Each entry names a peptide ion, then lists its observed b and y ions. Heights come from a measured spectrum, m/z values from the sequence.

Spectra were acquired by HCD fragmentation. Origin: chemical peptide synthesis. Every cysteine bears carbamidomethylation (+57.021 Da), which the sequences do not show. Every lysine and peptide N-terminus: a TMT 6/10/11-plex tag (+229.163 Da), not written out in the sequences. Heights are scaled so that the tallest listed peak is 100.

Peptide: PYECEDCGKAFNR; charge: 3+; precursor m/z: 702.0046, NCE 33
175.1190 17 y1
289.1619 3 y2
432.7663 2 y5^2
436.2303 3 y3
461.2770 4 y6^2
490.2863 6 b2
507.2674 4 y4
541.2924 100 y7^2
598.8058 15 y8^2
619.3289 15 b3
663.3271 2 y9^2
743.3425 13 y10^2
779.3596 5 b4
799.3732 13 b9^2
807.8637 5 y11^2
834.8917 7 b10^2
889.3954 6 y12^2
908.4022 11 b5
921.5468 1 y6
965.4474 18 b12^2
1023.4291 26 b6
1081.5774 2 y7
1485.6776 1 y10

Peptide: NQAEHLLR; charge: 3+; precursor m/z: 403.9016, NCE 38
175.1190 100 y1
269.6766 22 y4^2
288.2030 30 y2
344.2131 44 b1
401.2871 58 y3
405.2088 13 b5^2
472.2717 70 b2
538.3460 42 y4
543.3088 34 b3
667.3886 12 y5
672.3514 30 b4
738.4257 4 y6

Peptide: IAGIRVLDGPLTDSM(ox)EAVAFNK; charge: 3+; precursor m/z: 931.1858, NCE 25
376.2757 4 y1
490.3187 11 y2
534.3423 100 b8^2
637.3871 18 y3
708.4242 25 y4
775.9588 32 b13^2
807.4926 11 y5
819.4749 4 b14^2
862.9399 4 y14^2
878.5297 7 y6
892.9926 4 b15^2
957.5139 11 b16^2
993.0324 21 b17^2
1042.5667 32 b18^2
1067.6775 7 b8
1078.0852 18 b19^2
1151.6194 7 b20^2
1189.6329 4 y20^2
1208.6409 4 b21^2
1225.1516 4 y21^2
1241.6398 11 y9
1724.8727 18 y14

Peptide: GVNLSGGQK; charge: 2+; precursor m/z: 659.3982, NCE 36
287.1917 21 b1
376.2757 86 y1
386.2601 68 b2
500.3030 62 b3
613.3871 53 b4
618.3773 43 y4
700.4191 51 b5
705.4092 100 y5
818.4933 39 y6
932.5363 80 y7
942.5206 16 b8

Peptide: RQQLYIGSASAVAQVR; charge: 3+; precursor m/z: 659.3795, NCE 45
175.1190 100 y1
193.6393 11 b1^2
257.6686 24 b2^2
274.1874 13 y2
321.6979 77 b3^2
322.1979 18 y6^2
378.2399 39 b4^2
386.2713 28 b1
402.2459 13 y3
459.7716 62 b5^2
473.2831 34 y4
514.3299 41 b2
516.3136 20 b6^2
544.8243 26 b7^2
572.3515 29 y5
588.3403 31 b8^2
623.8589 19 b9^2
642.3885 30 b3
643.3886 39 y6
667.3749 29 b10^2
667.8750 12 y13^2
702.8935 4 b11^2
730.4206 42 y7
755.4725 33 b4
801.4577 27 y8
888.4897 22 y9
901.5098 23 b15^2
918.5359 24 b5
945.5112 75 y10
1031.6199 4 b6
1058.5953 26 y11
1088.6414 3 b7
1175.6735 5 b8
1221.6586 11 y12

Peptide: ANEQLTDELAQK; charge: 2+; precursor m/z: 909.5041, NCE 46
301.2073 88 b1
376.2757 57 y1
415.2502 80 b2
504.3343 26 y2
517.2900 11 y7^2
544.2928 100 b3
575.3714 25 y3
672.3514 80 b4
688.4555 8 y4
785.4355 17 b5
817.4981 5 y5
886.4832 6 b6
932.5250 2 y6
1001.5101 29 b7
1033.5728 2 y7
1130.5527 10 b8
1243.6367 1 b9

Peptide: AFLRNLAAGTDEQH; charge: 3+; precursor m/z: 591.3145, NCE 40
156.0768 100 y1
284.1353 2 y2
301.2073 8 b1
359.2341 7 b4^2
413.1779 1 y3
416.2556 5 b5^2
448.2757 9 b2
472.7976 5 b6^2
508.3161 9 b7^2
543.8347 8 b8^2
561.3598 6 b3
572.3455 7 b9^2
622.8693 6 b10^2
680.3828 62 b11^2
717.4609 1 b4
744.9041 12 b12^2
757.3111 1 y7
808.9333 3 b13^2
1015.6250 1 b7
1086.6621 1 b8
1359.7582 3 b11

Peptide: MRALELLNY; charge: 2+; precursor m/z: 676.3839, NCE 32
182.0812 8 y1
296.1241 19 y2
351.2201 1 b4^2
361.2107 2 b1
409.2082 2 y3
415.7414 32 b5^2
472.2834 35 b6^2
517.3118 3 b2
528.8255 60 b7^2
585.8469 100 b8^2
588.3489 2 b3
701.4330 2 b4
830.4756 23 b5
943.5596 33 b6
991.5571 2 y8
1056.6437 36 b7
1170.6866 10 b8

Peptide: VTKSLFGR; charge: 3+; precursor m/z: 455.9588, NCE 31
175.1190 51 y1
232.1404 5 y2
329.2386 16 b1
379.2088 7 y3
394.2757 16 b3^2
430.2863 4 b2
437.7917 39 b4^2
468.7950 7 y6^2
492.2929 6 y4
494.3338 100 b5^2
519.3189 56 y7^2
567.8680 73 b6^2
579.3250 9 y5
596.3787 79 b7^2
1037.6305 3 y7

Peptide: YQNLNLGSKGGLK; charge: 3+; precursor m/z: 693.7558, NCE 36
376.2757 100 y1
393.2336 57 b1
480.8340 29 y5^2
489.3598 14 y2
521.2921 43 b2
524.3500 14 y6^2
546.3813 29 y3
552.8607 57 y7^2
603.4027 71 y4
609.4027 29 y8^2
635.3350 43 b3
666.4242 43 y9^2
722.9662 29 y10^2
738.9324 43 b9^2
748.4191 43 b4
767.4431 29 b10^2
779.9877 57 y11^2
795.9539 14 b11^2
844.0170 57 y12^2
852.4958 29 b12^2
862.4620 57 b5
975.5461 29 b6
1032.5675 14 b7
1104.7141 29 y7
1217.7982 14 y8